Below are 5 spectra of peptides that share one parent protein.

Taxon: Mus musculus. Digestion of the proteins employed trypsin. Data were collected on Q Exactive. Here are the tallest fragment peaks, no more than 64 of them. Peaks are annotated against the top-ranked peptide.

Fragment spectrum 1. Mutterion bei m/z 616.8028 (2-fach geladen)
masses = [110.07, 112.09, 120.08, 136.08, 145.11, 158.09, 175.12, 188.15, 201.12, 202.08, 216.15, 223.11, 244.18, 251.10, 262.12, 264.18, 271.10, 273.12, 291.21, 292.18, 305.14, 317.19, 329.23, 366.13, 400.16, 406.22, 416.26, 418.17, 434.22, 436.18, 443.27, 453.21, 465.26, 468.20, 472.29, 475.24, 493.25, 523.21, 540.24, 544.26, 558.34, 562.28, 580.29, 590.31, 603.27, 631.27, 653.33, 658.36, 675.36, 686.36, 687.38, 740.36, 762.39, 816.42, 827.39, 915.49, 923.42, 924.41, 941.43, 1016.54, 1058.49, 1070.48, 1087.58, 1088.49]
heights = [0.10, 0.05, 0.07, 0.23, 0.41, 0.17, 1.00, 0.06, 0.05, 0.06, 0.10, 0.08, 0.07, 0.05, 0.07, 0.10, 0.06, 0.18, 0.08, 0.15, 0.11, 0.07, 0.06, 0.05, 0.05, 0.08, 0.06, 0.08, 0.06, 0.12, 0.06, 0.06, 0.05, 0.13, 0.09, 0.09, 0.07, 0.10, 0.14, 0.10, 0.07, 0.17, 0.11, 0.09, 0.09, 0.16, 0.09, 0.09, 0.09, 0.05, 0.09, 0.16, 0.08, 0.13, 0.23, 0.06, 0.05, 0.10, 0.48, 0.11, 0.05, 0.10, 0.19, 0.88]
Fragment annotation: y1 at 175.12; y3 at 453.21; y4 at 540.24; y5 at 653.33; y6 at 740.36; y7 at 827.39; y8 at 941.43; b1 at 292.18; b2 at 406.22; b3 at 493.25; b4 at 580.29; b8 at 1058.49; y1-NH3 at 158.09; y2-NH3 at 273.12; y3-NH3 at 436.18; y4-NH3 at 523.21; y8-H2O at 923.42; y8-NH3 at 924.41; b3-H2O at 475.24; b4-H2O at 562.28; b5-H2O at 675.36; b6-H2O at 762.39; a1 at 264.18; a3 at 465.26; internal SI at 201.12; internal NS at 202.08; internal SY-CO at 223.11; internal SY at 251.10; internal SYD at 366.13; immonium R-NH3 at 112.09; immonium F at 120.08; immonium Y at 136.08; tag ion at 145.11
Sequence: (+144.10)-FNSSISYDR
Est. probability: 0.99

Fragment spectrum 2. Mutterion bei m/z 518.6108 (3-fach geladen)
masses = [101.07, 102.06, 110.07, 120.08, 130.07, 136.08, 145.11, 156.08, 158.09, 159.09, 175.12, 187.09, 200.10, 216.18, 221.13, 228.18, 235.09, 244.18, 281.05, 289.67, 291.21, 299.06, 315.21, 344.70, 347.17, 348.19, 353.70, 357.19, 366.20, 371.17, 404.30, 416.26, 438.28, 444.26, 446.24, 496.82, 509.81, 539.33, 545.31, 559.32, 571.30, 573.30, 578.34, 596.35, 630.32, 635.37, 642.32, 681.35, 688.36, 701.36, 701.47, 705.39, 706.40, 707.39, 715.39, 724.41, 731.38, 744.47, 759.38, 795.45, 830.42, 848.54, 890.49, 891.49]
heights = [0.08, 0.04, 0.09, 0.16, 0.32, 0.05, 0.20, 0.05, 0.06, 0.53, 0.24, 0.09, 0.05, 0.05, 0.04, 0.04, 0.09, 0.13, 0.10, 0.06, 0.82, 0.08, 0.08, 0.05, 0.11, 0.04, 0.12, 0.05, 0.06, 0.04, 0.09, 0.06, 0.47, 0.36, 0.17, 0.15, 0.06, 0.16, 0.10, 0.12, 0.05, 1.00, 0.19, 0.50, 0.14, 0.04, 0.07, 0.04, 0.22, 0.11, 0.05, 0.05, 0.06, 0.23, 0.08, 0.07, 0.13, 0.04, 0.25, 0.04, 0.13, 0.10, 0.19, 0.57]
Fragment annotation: y1 at 291.21; y2 at 438.28; y3 at 539.33; y4 at 596.35; y5 at 724.41; y6 at 795.45; b1 at 244.18; b2 at 315.21; b3 at 444.26; b4 at 573.30; b5 at 759.38; b6 at 830.42; y4-H2O at 578.34; y4-H2O 2+ at 289.67; y5-H2O at 706.40; y5-NH3 at 707.39; y5-H2O 2+ at 353.70; a1 at 216.18; a3 at 416.26; a4 at 545.31; a5 at 731.38; internal AQ at 200.10; immonium Q at 101.07; immonium E at 102.06; immonium F at 120.08; immonium W at 159.09; tag ion at 145.11
Sequence: (+144.10)-VAEEWAQGTFK(+144.10)
Est. probability: 0.99

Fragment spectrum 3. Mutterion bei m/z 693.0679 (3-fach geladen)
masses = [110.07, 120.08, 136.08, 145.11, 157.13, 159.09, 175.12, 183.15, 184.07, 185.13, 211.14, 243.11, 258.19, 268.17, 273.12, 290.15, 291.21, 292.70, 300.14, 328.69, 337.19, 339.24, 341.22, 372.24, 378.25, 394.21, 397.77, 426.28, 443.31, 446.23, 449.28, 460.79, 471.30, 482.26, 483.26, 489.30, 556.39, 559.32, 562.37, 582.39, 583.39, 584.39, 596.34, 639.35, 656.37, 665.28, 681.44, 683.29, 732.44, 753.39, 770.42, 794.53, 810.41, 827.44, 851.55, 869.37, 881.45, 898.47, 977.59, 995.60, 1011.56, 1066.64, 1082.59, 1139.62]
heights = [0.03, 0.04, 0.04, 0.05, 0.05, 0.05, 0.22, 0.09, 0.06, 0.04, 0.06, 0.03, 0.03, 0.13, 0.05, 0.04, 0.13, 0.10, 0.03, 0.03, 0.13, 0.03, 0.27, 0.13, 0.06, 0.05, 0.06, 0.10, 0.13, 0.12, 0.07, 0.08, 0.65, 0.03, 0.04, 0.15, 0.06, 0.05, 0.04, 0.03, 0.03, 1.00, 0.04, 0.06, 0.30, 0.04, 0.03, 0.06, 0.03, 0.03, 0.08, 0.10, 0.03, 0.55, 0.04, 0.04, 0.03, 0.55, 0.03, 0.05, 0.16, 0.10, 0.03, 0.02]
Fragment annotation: y1 at 175.12; y2 at 290.15; y4 at 446.23; y5 at 559.32; y6 at 656.37; y6 2+ at 328.69; y7 at 770.42; y8 at 827.44; y9 at 898.47; y10 at 1011.56; y11 at 1082.59; y12 at 1139.62; b1 at 258.19; b2 at 372.24; b3 at 471.30; b4 at 584.39; b5 at 681.44; b6 at 794.53; b7 at 851.55; b9 at 995.60; b10 at 1066.64; y2-NH3 at 273.12; y6-NH3 at 639.35; y7-NH3 at 753.39; y8-NH3 at 810.41; y9-NH3 at 881.45; b9-H2O at 977.59; a3 at 443.31; a4 at 556.39; internal AI-CO at 157.13; internal LP-CO at 183.15; internal AI at 185.13; internal LP at 211.14; internal AGN at 243.11; internal PLG at 268.17; internal PLGVD at 482.26; internal PLGSGA at 483.26; tag ion at 145.11
Sequence: (+144.10)-INVLPLGSGAIAGNPLGVDR
Est. probability: 0.99

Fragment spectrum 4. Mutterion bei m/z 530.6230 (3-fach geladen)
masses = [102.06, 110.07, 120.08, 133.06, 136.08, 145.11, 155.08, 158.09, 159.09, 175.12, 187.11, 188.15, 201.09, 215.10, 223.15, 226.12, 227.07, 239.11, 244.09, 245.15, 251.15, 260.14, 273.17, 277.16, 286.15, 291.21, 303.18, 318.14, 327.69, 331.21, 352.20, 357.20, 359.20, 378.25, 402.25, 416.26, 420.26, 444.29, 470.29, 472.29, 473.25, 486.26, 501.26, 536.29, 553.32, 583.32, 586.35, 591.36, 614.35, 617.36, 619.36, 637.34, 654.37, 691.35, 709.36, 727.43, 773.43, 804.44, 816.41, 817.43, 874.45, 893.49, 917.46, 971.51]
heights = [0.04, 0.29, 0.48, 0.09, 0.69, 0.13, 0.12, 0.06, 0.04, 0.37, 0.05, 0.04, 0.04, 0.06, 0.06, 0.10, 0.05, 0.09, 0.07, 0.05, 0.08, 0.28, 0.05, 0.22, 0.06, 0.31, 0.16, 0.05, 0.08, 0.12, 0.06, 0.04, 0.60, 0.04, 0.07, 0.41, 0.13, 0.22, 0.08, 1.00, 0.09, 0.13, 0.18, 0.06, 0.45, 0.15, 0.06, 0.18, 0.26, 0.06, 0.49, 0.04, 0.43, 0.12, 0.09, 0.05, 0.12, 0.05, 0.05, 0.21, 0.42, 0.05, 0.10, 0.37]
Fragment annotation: y1 at 175.12; y2 at 303.18; y3 at 416.26; y4 at 553.32; y4 2+ at 277.16; y5 at 654.37; y5 2+ at 327.69; y6 at 817.43; y7 at 874.45; y8 at 971.51; y8 2+ at 486.26; b1 at 260.14; b2 at 359.20; b3 at 472.29; b4 at 619.36; b6 at 773.43; y1-NH3 at 158.09; y2-NH3 at 286.15; y4-NH3 at 536.29; y5-NH3 at 637.34; a2 at 331.21; a3 at 444.29; a4 at 591.36; internal PG at 155.08; internal HL-CO at 223.15; internal TH at 239.11; internal HL at 251.15; internal PGY at 318.14; internal THL at 352.20; immonium H at 110.07; immonium F at 120.08; immonium Y at 136.08; tag ion at 145.11
Sequence: (+144.10)-DVLFPGYTHLQR
Est. probability: 0.99

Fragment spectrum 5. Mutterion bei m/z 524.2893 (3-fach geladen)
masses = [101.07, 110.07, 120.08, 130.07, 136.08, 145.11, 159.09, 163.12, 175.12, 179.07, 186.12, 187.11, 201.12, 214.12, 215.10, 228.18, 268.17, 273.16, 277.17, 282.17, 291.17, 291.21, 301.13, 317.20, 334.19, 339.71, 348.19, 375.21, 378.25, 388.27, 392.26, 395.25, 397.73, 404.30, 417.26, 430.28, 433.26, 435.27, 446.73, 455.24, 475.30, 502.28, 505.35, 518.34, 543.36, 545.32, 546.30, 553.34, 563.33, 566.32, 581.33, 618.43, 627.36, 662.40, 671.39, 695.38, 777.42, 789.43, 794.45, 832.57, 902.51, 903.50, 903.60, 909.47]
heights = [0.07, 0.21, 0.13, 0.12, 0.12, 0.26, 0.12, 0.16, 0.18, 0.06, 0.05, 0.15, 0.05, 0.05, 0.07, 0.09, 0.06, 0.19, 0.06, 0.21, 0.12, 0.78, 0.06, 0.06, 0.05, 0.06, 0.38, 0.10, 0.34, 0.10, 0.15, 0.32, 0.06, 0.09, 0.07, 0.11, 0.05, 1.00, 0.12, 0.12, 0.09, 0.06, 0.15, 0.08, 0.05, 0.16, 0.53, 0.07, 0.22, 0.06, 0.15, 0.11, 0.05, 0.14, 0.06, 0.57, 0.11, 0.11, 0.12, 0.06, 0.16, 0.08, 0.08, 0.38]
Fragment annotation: y1 at 291.21; y2 at 378.25; y3 at 435.27; y4 at 563.33; y5 at 662.40; y6 at 777.42; b1 at 282.17; b2 at 395.25; b3 at 581.33; b3 2+ at 291.17; b4 at 695.38; b4 2+ at 348.19; b5 at 794.45; b5 2+ at 397.73; b6 at 909.47; b6 2+ at 455.24; y3-H2O at 417.26; y4-H2O at 545.32; y4-NH3 at 546.30; y4-H2O 2+ at 273.16; b6-NH3 2+ at 446.73; a3 at 553.34; internal NV-CO at 186.12; internal VD-CO at 187.11; internal NV at 214.12; internal VD at 215.10; internal WN at 301.13; immonium Q at 101.07; immonium H at 110.07; immonium W at 159.09; tag ion at 145.11
Sequence: (+144.10)-HLWNVDVQGSK(+144.10)
Est. probability: 0.99

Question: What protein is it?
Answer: Argininosuccinate lyase (Asl, Q91YI0).

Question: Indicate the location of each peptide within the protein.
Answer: FNSSISYDR (24-32), HLWNVDVQGSK (33-43), VAEEWAQGTFK (70-80), DVLFPGYTHLQR (152-163), INVLPLGSGAIAGNPLGVDR (194-213).

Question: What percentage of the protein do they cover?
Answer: Of the 464 residues in the protein, the peptides cover 63, or 14%.